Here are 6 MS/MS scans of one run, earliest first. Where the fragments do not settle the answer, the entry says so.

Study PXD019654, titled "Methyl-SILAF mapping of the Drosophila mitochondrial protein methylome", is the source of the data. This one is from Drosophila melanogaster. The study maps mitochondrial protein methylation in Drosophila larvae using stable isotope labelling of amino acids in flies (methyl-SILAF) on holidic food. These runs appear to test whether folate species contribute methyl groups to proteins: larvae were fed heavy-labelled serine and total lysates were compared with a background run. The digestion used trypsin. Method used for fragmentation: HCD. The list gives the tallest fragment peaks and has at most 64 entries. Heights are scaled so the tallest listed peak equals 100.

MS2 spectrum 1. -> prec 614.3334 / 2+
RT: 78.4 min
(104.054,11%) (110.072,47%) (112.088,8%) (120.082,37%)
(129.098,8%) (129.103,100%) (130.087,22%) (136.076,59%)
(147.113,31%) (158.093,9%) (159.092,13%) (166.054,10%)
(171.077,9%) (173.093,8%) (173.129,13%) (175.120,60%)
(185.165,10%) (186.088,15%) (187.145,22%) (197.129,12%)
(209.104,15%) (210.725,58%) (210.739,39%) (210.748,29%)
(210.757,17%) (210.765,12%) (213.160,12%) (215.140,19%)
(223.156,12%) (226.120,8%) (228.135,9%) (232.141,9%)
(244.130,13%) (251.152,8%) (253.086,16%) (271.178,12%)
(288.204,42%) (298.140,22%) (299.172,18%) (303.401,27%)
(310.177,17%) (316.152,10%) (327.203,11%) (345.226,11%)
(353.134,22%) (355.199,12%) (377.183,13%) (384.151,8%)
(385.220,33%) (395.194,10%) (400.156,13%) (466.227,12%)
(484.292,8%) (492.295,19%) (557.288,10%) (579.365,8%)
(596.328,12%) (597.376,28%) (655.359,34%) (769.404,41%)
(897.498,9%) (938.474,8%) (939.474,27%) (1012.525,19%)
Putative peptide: LTDKNYFLGR selected as M+1
Reliability: secure
Modified residues: none
Elemental formula: C56H87N15O16
Labelled peaks: y1 (175.120), y2 (232.141), y3 (345.226), y4 (492.295), y5 (655.359), y6 (769.404), y7 (897.498), y8 (1012.525), y9^2 (557.288), b2 (215.140), y1-17 (158.093), b2-18 (197.129), a2 (187.145), immonium R-17 (112.088), immonium F (120.082), immonium Y (136.076)

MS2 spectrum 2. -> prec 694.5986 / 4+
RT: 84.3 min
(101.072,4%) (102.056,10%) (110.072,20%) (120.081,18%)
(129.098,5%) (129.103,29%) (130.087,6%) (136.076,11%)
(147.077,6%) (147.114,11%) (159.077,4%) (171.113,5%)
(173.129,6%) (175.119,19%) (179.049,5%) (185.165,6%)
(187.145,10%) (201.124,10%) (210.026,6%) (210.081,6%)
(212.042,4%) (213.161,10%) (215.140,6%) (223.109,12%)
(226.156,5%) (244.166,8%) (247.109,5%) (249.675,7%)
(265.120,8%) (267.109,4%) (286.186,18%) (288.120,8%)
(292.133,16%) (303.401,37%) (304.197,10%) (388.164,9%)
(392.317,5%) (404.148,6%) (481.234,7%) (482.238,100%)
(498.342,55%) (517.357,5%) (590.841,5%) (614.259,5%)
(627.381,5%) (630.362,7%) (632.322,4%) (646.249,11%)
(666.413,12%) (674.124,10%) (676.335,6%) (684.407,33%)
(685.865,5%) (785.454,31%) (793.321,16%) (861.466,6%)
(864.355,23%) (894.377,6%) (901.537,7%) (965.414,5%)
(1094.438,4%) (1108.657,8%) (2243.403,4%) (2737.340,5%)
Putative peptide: SYHEEFAPPKKPM[Oxidation]TDDVTGEPLIR selected as M+2
Reliability: probable
Modified residues: oxidation on M13
Elemental formula: C123H189N31O40S
Labelled peaks: y1 (175.119), y4 (498.342), y4^2 (249.675), y5 (627.381), y6 (684.407), y7 (785.454), b3 (388.164), b5 (646.249), b6 (793.321), b7 (864.355), a2 (223.109), int. TGE (288.120), immonium E (102.056), immonium H (110.072), immonium F (120.081), immonium Y (136.076)

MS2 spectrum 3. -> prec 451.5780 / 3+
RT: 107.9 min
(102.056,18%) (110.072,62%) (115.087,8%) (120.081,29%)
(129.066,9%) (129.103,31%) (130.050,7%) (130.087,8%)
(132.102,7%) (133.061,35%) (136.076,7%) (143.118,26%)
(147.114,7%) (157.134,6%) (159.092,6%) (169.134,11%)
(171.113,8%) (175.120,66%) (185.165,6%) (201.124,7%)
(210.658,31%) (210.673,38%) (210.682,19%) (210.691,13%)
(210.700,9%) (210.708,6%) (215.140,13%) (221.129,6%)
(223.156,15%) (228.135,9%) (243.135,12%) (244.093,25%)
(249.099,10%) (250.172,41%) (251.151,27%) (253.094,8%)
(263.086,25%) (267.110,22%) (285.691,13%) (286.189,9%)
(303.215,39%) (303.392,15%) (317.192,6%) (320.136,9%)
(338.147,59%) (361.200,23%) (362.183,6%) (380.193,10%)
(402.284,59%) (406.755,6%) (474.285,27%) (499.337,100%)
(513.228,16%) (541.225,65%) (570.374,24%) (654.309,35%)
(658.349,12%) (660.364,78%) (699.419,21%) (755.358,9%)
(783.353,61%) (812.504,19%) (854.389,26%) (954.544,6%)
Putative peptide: C[Pyro-carbamidomethyl]FLHLEAPVKR
Reliability: favoured
Labelled peaks: y1 (175.120), y2 (303.215), y3 (402.284), y4 (499.337), y4^2 (250.172), y5 (570.374), y5^2 (285.691), y6 (699.419), y7 (812.504), y7^2 (406.755), y8^3 (317.192), b4 (541.225), b5 (654.309), b6 (783.353), b7 (854.389), y2-17 (286.189), a2 (263.086), a4 (513.228), a6 (755.358), int. LE-28 (215.140), int. LH-28 (223.156), int. LE (243.135), int. LH (251.151), int. HLE-18 (362.183), int. HLE (380.193), immonium E (102.056), immonium H (110.072), immonium F (120.081)

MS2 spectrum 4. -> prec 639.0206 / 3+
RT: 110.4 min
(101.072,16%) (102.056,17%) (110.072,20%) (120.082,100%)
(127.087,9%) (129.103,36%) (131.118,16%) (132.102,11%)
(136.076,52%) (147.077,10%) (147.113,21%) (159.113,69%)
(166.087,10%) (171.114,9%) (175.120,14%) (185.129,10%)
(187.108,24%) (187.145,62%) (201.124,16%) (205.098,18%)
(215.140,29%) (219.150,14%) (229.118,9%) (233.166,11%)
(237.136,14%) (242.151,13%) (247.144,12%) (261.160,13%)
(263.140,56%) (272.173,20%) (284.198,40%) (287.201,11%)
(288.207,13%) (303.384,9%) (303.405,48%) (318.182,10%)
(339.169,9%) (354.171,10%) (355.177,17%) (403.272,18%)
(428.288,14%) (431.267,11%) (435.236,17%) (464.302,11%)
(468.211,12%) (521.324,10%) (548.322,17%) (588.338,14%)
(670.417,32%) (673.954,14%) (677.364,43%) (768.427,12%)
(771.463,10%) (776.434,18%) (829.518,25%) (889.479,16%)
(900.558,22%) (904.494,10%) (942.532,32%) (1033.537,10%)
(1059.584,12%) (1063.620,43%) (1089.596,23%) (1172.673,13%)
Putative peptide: LKTPAADALEQVEIYPR selected as M+1
Reliability: secure
Modified residues: none
Elemental formula: C86H140N22O27
Labelled peaks: y1 (175.120), y2 (272.173), y3 (435.236), y4 (548.322), y5 (677.364), y6 (776.434), y7 (904.494), y8 (1033.537), b8 (768.427), immonium Q (101.072), immonium E (102.056), immonium Y (136.076)

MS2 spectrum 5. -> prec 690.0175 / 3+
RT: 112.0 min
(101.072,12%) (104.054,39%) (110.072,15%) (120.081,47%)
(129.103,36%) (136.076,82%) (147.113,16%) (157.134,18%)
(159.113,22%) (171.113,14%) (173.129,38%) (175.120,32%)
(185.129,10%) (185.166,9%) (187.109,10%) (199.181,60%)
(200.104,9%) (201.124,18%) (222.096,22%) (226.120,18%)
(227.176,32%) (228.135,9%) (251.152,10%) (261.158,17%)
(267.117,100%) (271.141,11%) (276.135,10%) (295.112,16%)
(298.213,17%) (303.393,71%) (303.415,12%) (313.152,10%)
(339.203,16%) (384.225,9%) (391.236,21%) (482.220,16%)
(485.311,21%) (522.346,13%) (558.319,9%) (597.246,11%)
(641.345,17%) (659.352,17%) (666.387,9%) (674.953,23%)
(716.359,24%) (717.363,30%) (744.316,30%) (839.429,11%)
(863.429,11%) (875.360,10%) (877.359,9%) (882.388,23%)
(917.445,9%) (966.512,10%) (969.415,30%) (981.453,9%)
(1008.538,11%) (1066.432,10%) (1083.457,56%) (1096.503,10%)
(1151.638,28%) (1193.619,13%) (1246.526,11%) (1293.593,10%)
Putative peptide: QAAIFAGLPTNVC[Carbamidomethyl]C[Carbamidomethyl]TTVNK selected as M+3
Reliability: probable
Modified residues: carbamidomethylation on C13 and carbamidomethylation on C14
Elemental formula: C88H145N25O28S2
Labelled peaks: y1 (147.113), y2 (261.158), y7 (882.388), y8 (981.453), y11 (1293.593), b2 (200.104), b3 (271.141), b4 (384.225), b7 (659.352), y1-18 (129.103), y8-18^2 (482.220), b7-18 (641.345), a1 (101.072), immonium F (120.081)

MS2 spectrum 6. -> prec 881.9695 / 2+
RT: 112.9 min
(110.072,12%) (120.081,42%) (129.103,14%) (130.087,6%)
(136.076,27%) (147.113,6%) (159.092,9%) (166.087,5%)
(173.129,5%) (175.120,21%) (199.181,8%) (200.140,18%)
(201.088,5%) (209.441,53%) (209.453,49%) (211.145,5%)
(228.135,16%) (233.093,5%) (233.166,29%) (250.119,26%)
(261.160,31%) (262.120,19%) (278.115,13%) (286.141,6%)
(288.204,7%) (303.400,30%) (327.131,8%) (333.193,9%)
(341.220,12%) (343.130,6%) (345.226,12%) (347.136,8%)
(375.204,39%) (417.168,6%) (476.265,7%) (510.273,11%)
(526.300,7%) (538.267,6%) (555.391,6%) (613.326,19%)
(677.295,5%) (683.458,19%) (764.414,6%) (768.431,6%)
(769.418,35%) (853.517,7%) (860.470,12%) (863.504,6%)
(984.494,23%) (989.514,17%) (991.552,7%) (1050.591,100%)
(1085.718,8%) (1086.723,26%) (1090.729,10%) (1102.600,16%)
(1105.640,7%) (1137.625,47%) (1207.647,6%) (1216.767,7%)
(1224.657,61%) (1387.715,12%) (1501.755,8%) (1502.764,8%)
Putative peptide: LFNYSSPALGVHMGLR selected as M+1
Reliability: probable
Modified residues: none
Elemental formula: C80H124N22O21S
Labelled peaks: y1 (175.120), y2 (288.204), y3 (345.226), y4 (476.265), y5 (613.326), y7 (769.418), y10 (1050.591), y11 (1137.625), y12 (1224.657), y13 (1387.715), y14 (1501.755), b2 (261.160), b3 (375.204), b4 (538.267), a2 (233.166), a4 (510.273), int. NY-28 (250.119), int. FN (262.120), int. NY (278.115), int. ALGV (341.220), immonium H (110.072), immonium F (120.081), immonium Y (136.076), y14 isotope (1502.764)